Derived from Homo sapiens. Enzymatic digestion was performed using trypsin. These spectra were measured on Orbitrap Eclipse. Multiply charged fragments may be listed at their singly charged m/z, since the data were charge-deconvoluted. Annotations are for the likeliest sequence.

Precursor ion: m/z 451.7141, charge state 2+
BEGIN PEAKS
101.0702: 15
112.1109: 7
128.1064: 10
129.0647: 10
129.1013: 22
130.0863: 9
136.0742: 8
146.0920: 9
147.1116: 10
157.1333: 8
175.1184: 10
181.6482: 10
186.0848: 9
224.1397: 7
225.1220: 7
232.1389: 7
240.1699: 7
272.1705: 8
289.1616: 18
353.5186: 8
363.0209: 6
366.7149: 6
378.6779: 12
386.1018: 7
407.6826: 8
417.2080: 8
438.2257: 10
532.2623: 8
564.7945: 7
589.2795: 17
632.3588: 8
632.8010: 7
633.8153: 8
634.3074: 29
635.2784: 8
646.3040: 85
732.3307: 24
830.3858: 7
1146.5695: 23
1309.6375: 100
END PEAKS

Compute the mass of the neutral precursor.
901.414 Da, where the mass equals 2 times (m/z − 1.00728).

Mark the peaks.
175.1184 is y1; 232.1389 is y2; 289.1616 is y3; 532.2623 is y5; 589.2795 is y6; 646.3040 is y7; 129.0647 is b2; 407.6826 is y9-NH3++; 101.0702 is a2

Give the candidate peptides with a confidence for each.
{"AGQGGGWGGR": "confident, 99%"}